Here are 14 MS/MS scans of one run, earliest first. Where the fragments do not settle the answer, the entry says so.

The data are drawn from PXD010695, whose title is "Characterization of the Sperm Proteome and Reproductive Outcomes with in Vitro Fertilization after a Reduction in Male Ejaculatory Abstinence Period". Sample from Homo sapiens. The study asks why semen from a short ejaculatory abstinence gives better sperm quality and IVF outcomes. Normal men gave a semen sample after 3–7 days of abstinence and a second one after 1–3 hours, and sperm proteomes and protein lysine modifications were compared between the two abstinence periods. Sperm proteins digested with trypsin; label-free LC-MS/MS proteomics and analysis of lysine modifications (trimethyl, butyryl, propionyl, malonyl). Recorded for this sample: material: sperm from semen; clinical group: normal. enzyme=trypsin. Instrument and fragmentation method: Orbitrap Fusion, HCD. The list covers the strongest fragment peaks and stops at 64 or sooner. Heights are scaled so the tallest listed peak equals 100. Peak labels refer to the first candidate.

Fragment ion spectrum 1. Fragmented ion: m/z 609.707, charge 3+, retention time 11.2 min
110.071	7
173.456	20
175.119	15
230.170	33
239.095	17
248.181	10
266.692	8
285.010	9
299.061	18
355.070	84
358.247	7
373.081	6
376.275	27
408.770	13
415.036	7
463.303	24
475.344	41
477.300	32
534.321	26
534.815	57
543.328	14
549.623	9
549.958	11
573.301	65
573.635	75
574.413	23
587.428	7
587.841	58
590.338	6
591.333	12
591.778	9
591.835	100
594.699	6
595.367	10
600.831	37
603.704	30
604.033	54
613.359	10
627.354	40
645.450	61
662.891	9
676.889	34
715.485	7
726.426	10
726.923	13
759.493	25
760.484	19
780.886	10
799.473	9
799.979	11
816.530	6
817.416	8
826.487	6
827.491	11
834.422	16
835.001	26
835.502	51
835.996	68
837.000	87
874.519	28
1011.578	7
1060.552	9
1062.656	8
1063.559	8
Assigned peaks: 376.275 [y1 +K[+229.1629]], 475.344 [y2 +V], 574.413 [y3 +V], 645.450 [y4 +A], 759.493 [y5 +N], 874.519 [y6 +N[+0.9840]], 1011.578 [y7 +H], 587.428 [b1 +[+229.1629]-K[+229.1629]], 715.485 [b2 +Q], 358.247 [b2++], 816.530 [b3 +T], 408.770 [b3++], 477.300 [b4++ +H], 534.815 [b5++ +N[+0.9840]], 591.835 [b6++ +N], 627.354 [b7++ +A], 676.889 [b8++ +V], 726.426 [b9++ +V], 603.704 [precursor-H2O+++], 604.033 [precursor-NH3+++], 110.071 [H immonium], 230.170 [cleaved tag], 726.923 [b9++ isotope]
Top hit: [+229.1629]-K[+229.1629]QTHN[+0.9840]NAVVK[+229.1629]
Estimated confidence: 0.55
Could also be: [+229.1629]-K[+229.1629]QTHNN[+0.9840]AVVK[+229.1629] (confidence 0.45)
The peaks do not settle the modification site.
Source protein: Hexokinase-1 (HK1, P19367) | Taxon: Homo sapiens | Observed mass: 1826.099 Da

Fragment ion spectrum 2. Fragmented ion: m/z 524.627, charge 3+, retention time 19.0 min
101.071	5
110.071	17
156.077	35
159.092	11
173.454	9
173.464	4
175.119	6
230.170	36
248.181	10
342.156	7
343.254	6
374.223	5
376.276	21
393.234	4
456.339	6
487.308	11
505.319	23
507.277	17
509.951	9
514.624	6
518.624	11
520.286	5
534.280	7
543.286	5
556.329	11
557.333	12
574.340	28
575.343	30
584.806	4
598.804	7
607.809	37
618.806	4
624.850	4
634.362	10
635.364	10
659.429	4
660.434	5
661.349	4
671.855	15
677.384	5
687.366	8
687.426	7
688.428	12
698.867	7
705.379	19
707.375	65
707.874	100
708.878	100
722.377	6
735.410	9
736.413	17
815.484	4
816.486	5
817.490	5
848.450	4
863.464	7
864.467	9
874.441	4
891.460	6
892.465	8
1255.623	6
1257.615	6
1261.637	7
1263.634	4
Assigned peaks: 376.276 [y1 +K[+229.1629]], 505.319 [y2 +E], 543.286 [y7++], 374.223 [b2 +[+229.1629]-GS], 487.308 [b3 +I], 574.340 [b4 +S], 687.426 [b5 +I], 815.484 [b6 +Q], 534.280 [y7-H2O++], 556.329 [b4-H2O], 659.429 [a5], 518.624 [precursor-H2O+++], 101.071 [Q immonium], 230.170 [cleaved tag]
Top hit: [+229.1629]-GSISIQTEEK[+229.1629] with a sodium ion in place of a proton (+21.982 Da); the site is not settled
Estimated confidence: 0.90
Source protein: Semenogelin-2 (SEMG2, Q02383) | Taxon: Homo sapiens | Observed mass: 1570.859 Da

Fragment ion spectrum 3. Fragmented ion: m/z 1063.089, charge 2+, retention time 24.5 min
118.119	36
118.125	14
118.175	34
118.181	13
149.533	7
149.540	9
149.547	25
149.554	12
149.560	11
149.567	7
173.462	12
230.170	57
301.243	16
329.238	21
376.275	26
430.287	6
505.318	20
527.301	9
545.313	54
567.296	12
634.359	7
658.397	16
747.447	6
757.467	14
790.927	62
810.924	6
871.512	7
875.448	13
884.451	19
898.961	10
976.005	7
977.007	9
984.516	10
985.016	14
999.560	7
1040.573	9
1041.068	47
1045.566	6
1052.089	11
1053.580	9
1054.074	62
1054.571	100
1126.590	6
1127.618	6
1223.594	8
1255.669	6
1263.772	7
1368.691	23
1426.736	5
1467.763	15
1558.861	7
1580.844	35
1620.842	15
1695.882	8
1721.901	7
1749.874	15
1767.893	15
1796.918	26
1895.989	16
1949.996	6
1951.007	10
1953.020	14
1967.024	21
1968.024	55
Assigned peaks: none
Top hit: no peptide assigned
Observed mass: 2124.163 Da

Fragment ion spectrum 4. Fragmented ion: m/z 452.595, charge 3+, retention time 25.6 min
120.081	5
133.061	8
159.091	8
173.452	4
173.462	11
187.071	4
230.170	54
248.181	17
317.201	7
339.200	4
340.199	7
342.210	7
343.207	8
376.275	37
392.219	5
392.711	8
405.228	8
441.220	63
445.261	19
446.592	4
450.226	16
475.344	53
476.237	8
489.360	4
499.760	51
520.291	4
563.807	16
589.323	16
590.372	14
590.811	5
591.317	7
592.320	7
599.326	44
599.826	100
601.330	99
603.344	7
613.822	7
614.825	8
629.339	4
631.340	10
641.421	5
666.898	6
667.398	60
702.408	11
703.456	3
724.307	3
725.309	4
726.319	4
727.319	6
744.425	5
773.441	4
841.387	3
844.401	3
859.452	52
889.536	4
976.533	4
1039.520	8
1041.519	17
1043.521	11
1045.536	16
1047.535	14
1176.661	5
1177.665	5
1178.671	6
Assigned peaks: 376.275 [y1 +K[+229.1629]], 475.344 [y2 +V], 520.291 [y6++], 317.201 [b1 +[+229.1629]-S], 445.261 [b2 +Q], 631.340 [b3 +W], 744.425 [b4 +L], 603.344 [a3], 446.592 [precursor-H2O+++], 159.091 [W immonium], 230.170 [cleaved tag]
Top hit: [+229.1629]-SQWLDVK[+229.1629], carrying a sodium ion in place of a proton (+21.982 Da) at an undetermined site
Estimated confidence: 0.40
Observed mass: 1354.763 Da

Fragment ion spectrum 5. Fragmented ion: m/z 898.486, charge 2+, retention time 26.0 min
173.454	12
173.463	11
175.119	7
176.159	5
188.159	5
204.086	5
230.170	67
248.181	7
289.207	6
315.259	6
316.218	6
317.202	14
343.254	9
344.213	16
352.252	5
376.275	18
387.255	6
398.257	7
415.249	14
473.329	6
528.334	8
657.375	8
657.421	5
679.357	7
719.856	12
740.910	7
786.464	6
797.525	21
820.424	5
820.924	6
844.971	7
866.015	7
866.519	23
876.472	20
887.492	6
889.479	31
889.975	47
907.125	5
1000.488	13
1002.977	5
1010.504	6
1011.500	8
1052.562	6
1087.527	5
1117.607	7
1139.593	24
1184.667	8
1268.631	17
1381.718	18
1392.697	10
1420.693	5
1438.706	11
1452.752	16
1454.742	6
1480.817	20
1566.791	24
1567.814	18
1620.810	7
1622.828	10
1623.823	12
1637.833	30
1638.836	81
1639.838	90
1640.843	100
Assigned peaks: 376.275 [y1 +K[+229.1629]], 1117.607 [y7], 1268.631 [y8 +E[+21.9819]], 1381.718 [y9 +L], 1452.752 [y10 +A], 344.213 [b1 +[+229.1629]-N], 415.249 [b2 +A], 528.334 [b3 +L], 679.357 [b4 +E[+21.9819]], 1420.693 [b10], 316.218 [a1], 387.255 [a2], 1392.697 [a10], 889.479 [precursor-H2O++], 889.975 [precursor-NH3++], 230.170 [cleaved tag]
Top hit: [+229.1629]-NALESYTYNIK[+229.1629] with a sodium ion in place of a proton (+21.982 Da); the site is not settled
Estimated confidence: 0.90
Source protein: Heat shock-related 70 kDa protein 2 (HSPA2, P54652) | Taxon: Homo sapiens | Observed mass: 1794.957 Da

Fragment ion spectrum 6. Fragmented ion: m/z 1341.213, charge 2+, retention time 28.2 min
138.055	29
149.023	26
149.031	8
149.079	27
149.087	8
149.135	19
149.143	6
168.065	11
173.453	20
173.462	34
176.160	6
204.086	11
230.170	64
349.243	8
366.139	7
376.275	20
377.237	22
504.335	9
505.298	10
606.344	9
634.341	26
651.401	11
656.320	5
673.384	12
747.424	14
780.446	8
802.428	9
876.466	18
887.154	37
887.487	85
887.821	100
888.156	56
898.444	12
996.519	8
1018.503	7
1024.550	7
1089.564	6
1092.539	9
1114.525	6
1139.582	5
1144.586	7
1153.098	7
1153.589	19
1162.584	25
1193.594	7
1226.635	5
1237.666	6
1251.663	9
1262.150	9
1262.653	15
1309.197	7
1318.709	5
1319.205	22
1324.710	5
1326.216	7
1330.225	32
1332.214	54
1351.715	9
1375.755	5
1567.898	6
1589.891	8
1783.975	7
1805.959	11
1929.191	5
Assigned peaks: 376.275 [y1 +K[+229.1629]], 504.335 [y2 +Q], 651.401 [y3 +F], 802.428 [y4 +E[+21.9819]], 1018.503 [y6 +SE], 1375.755 [y7 +K[+229.1629]], 1589.891 [y9 +TL], 1805.959 [y11 +SE], 1024.550 [y13++ +LE], 1153.098 [y15++ +QE], 377.237 [b1 +[+229.1629]-F], 505.298 [b2 +Q], 634.341 [b3 +E], 747.424 [b4 +L], 876.466 [b5 +E], 1092.539 [b7 +SE], 1193.594 [b8 +T], 1089.564 [b14++], 1153.589 [b15++ +Q], 1144.586 [b15-H2O++], 349.243 [a1], 606.344 [a3], 1332.214 [precursor-H2O++], 230.170 [cleaved tag]
Top hit: [+229.1629]-FQELESETLK[+229.1629]SEEFQK[+229.1629] + a sodium ion in place of a proton (+21.982 Da) (site open)
Estimated confidence: 0.90
Source protein: Prostatic acid phosphatase (ACP3, P15309) | Taxon: Homo sapiens | Observed mass: 2680.411 Da

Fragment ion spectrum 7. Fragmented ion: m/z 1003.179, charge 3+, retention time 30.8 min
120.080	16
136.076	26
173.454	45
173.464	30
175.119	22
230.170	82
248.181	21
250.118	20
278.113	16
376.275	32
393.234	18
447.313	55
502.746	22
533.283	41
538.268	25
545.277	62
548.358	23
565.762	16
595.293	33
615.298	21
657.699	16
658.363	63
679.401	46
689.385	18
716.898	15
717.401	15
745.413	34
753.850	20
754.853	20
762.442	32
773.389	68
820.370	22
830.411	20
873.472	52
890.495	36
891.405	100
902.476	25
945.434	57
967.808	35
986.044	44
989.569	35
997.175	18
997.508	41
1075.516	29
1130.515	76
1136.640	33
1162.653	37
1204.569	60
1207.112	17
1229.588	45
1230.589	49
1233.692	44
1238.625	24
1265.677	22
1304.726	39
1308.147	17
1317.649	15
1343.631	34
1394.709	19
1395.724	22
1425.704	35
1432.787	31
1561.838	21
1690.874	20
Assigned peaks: 175.119 [y1 +R], 533.283 [y4 +PNF], 1162.653 [y8], 1233.692 [y9 +A], 1304.726 [y10 +A], 1432.787 [y11 +Q], 716.898 [y11++], 1561.838 [y12 +E], 1690.874 [y13 +E], 902.476 [y14++ +L], 1308.147 [y23++], 393.234 [b1 +[+229.1629]-Y], 820.370 [b6], 891.405 [b7 +A], 1075.516 [b9 +LA], 1204.569 [b10 +E], 1317.649 [b11 +L], 1207.112 [y21-H2O++], 997.175 [precursor-H2O+++], 997.508 [precursor-NH3+++], 120.080 [F immonium], 136.076 [Y immonium], 230.170 [cleaved tag], 717.401 [y11++ isotope]
Top hit: [+229.1629]-YSN[-17.0265]DGAALAELEEQAASANK[+229.1629]PNFR
Estimated confidence: 0.70
Observed mass: 3006.515 Da

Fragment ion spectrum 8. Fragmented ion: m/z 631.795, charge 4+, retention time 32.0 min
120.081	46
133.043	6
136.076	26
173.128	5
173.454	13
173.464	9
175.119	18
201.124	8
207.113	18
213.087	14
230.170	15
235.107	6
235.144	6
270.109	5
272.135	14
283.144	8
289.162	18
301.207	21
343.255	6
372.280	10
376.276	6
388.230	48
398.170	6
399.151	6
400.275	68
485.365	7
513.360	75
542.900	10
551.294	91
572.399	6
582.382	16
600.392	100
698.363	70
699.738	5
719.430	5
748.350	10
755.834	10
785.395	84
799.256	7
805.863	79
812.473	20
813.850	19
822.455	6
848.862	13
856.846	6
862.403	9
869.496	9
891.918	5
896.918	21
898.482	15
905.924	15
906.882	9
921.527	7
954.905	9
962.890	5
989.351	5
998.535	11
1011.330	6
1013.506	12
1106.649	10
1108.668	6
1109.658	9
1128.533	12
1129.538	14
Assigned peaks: 175.119 [y1 +R], 289.162 [y2 +N], 388.230 [y3 +V], 551.294 [y4 +Y], 698.363 [y5 +F], 785.395 [y6 +S], 898.482 [y7 +L], 1013.506 [y8 +D], 1128.533 [y9 +D], 856.846 [y14++], 962.890 [y16++ +PD], 301.207 [b1 +[+229.1629]-A], 400.275 [b2 +V], 513.360 [b3 +I], 600.392 [b4 +S], 812.473 [b6 +PD], 869.496 [b7 +G], 272.135 [y2-NH3], 582.382 [b4-H2O], 372.280 [a2], 485.365 [a3], 572.399 [a4], 173.128 [int. IS-CO], 201.124 [int. IS], 207.113 [int. SF-CO], 213.087 [int. PD], 235.107 [int. SF], 270.109 [int. PDG], 398.170 [int. SFY], 120.081 [F immonium], 133.043 [C(cam) immonium], 136.076 [Y immonium], 230.170 [cleaved tag], 1129.538 [y9 isotope]
Top hit: [+229.1629]-AVISPDGEC[+57.0215]SIDDLSFYVNR + a calcium ion in place of two protons (+37.947 Da) (site open)
Estimated confidence: 0.90
Source protein: A-kinase anchor protein 4 (AKAP4, Q5JQC9) | Taxon: Homo sapiens | Observed mass: 2523.151 Da

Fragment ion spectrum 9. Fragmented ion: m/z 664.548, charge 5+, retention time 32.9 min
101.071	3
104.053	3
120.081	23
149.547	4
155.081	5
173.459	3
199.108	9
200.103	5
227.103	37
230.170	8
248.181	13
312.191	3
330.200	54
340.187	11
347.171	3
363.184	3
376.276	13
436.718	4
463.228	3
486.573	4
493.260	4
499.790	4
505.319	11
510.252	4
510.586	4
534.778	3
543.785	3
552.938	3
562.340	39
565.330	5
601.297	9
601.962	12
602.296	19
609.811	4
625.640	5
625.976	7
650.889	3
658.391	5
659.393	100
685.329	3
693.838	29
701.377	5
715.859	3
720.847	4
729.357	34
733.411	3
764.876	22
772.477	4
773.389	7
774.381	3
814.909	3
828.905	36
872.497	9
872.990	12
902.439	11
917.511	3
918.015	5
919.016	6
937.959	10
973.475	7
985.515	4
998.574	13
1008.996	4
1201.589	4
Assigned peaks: 376.276 [y1 +K[+229.1629]], 505.319 [y2 +E], 562.340 [y3 +G], 659.393 [y4 +P], 330.200 [y4++], 772.477 [y5 +I], 998.574 [y7 +PE], 499.790 [y7++], 565.330 [b3 +[+229.1629]-TPH], 363.184 [b4++ +C[+57.0215]], 436.718 [b5++ +F], 985.515 [b6 +L], 493.260 [b6++], 543.785 [b7++ +T], 1201.589 [b8 +D], 601.297 [b8++], 693.838 [b10++ +QG], 729.357 [b11++ +A], 764.876 [b12++ +A], 828.905 [b13++ +Q], 902.439 [b14++ +F], 937.959 [b15++ +A], 973.475 [b16++ +A], 1008.996 [b17++ +A], 534.778 [b7-H2O++], 685.329 [b10-NH3++], 720.847 [b11-NH3++], 155.081 [int. PG], 199.108 [int. PE-CO], 200.103 [int. AQ], 227.103 [int. PE], 340.187 [int. PEI], 347.171 [int. AQF], 101.071 [Q immonium], 104.053 [M immonium], 120.081 [F immonium], 230.170 [cleaved tag]
Top hit: [+229.1629]-TPHC[+57.0215]FLTDQGAAQFAAAM[+15.9949]GVPEIPGEK[+229.1629] as its M+1 isotope
Estimated confidence: 0.90
Modifications: a TMT 6/10/11-plex tag on the N-terminus, carbamidomethylation on C4, oxidation on M18 and a TMT 6/10/11-plex tag on K27 | Source protein: Isoaspartyl peptidase/L-asparaginase (ASRGL1, Q7L266) | Taxon: Homo sapiens | Observed mass: 3317.704 Da (M+1 peak)

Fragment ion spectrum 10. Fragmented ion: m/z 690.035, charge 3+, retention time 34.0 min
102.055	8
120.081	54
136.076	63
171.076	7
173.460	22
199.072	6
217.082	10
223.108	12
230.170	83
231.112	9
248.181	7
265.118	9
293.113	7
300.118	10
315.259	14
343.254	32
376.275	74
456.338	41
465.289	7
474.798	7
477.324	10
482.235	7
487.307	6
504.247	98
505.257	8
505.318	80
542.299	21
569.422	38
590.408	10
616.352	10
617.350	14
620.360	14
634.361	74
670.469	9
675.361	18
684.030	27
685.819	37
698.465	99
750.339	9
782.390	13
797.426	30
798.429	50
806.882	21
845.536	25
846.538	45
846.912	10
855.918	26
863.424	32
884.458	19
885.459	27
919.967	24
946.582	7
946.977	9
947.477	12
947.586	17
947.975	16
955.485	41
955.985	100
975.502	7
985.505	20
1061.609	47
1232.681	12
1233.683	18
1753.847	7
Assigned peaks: 376.275 [y1 +K[+229.1629]], 505.318 [y2 +E], 634.361 [y3 +E], 797.426 [y4 +Y], 884.458 [y5 +S], 985.505 [y6 +T], 685.819 [y9++ +FTD[+21.9819]], 750.339 [y10++ +E], 806.882 [y11++ +L], 863.424 [y12++ +L], 343.254 [b1 +[+229.1629]-L], 456.338 [b2 +L], 569.422 [b3 +L], 698.465 [b4 +E], 845.536 [b5 +F], 946.582 [b6 +T], 487.307 [y2-H2O], 616.352 [y3-H2O], 315.259 [a1], 670.469 [a4], 684.030 [precursor-H2O+++], 265.118 [int. YE-CO], 293.113 [int. YE], 102.055 [E immonium], 120.081 [F immonium], 136.076 [Y immonium], 230.170 [cleaved tag]
Top hit: [+229.1629]-LLLEFTDTSYEEK[+229.1629] with a sodium ion in place of a proton (+21.982 Da) (unlocalised)
Estimated confidence: 0.90
Source protein: Glutathione S-transferase Mu 3 (GSTM3, P21266) | Taxon: Homo sapiens | Observed mass: 2067.083 Da

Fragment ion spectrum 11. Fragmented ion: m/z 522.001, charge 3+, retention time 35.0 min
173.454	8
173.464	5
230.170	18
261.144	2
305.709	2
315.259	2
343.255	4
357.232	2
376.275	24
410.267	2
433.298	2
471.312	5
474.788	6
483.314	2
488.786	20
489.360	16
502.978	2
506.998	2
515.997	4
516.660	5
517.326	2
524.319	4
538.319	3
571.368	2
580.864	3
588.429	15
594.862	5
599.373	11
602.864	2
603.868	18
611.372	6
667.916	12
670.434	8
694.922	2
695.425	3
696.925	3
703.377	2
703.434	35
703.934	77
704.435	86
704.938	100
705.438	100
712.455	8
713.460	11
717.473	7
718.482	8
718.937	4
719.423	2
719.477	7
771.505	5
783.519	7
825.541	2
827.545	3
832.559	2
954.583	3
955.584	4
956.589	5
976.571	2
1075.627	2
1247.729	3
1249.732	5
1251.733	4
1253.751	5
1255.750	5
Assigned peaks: 376.275 [y1 +K[+229.1629]], 489.360 [y2 +L], 588.429 [y3 +V], 483.314 [y6++ +LIE[+21.9819]], 611.372 [y8++ +QQ], 343.255 [b1 +[+229.1629]-L], 471.312 [b2 +Q], 599.373 [b3 +Q], 712.455 [b4 +L], 825.541 [b5 +I], 976.571 [b6 +E[+21.9819]], 1075.627 [b7 +V], 602.864 [y8-NH3++], 695.425 [b4-NH3], 315.259 [a1], 515.997 [precursor-H2O+++], 230.170 [cleaved tag]
Top hit: [+229.1629]-LQQLIEVLK[+229.1629] + a sodium ion in place of a proton (+21.982 Da) (site open)
Estimated confidence: 0.90
Source protein: Acrosin (ACR, P10323) | Taxon: Homo sapiens | Observed mass: 1562.981 Da

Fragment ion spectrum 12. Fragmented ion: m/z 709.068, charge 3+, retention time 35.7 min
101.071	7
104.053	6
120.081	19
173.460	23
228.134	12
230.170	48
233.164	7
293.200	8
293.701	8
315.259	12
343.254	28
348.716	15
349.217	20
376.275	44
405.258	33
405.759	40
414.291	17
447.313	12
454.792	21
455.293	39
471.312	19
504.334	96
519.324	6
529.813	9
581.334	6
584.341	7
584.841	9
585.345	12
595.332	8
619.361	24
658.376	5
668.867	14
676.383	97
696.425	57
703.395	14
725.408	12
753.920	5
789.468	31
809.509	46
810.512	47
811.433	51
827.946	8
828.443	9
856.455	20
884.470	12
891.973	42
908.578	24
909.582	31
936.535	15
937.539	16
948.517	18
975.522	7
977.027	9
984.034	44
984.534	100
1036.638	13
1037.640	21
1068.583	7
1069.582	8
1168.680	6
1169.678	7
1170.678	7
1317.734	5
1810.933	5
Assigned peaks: none
Top hit: no reliable match
Observed mass: 2124.182 Da

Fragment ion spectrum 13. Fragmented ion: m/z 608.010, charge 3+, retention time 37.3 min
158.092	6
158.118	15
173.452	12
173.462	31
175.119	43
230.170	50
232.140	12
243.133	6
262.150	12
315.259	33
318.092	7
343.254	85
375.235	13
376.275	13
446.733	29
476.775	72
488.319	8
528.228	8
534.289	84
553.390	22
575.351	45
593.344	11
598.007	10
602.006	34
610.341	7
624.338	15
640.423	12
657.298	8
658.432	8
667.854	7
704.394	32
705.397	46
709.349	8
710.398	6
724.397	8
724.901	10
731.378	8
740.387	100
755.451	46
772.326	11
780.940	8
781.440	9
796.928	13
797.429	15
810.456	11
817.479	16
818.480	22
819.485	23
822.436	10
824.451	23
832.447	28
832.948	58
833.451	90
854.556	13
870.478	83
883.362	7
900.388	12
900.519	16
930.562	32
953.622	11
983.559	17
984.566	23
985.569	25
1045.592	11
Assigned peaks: 175.119 [y1 +R], 262.150 [y2 +S], 375.235 [y3 +L], 488.319 [y4 +L], 575.351 [y5 +S], 704.394 [y6 +E], 817.479 [y7 +L], 930.562 [y8 +L], 534.289 [y9++ +D[+21.9819]], 740.387 [y13++], 343.254 [b1 +[+229.1629]-L], 553.390 [b3 +PL], 640.423 [b4 +S], 755.451 [b5 +D], 158.092 [y1-NH3], 731.378 [y13-H2O++], 315.259 [a1], 602.006 [precursor-H2O+++], 243.133 [int. LE], 230.170 [cleaved tag]
Top hit: [+229.1629]-LPLSDDLLESLLSR with a sodium ion in place of a proton (+21.982 Da); the site is not settled
Estimated confidence: 0.90
Source protein: EF-hand domain-containing family member C2 (EFHC2, Q5JST6) | Taxon: Homo sapiens | Observed mass: 1821.008 Da

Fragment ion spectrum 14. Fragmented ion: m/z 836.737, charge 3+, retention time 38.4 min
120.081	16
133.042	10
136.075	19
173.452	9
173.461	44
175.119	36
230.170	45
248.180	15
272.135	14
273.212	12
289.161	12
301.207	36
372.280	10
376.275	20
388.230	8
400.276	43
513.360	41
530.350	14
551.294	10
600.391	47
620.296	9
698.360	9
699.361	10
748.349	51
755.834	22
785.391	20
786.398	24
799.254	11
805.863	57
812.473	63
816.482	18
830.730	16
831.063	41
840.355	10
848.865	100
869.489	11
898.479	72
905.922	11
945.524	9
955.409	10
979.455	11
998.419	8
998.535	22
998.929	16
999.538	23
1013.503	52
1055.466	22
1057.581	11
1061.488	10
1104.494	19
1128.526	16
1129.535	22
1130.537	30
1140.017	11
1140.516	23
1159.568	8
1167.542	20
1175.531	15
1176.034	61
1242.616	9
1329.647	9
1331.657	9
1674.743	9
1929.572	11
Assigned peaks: none
Top hit: no peptide assigned
Observed mass: 2507.189 Da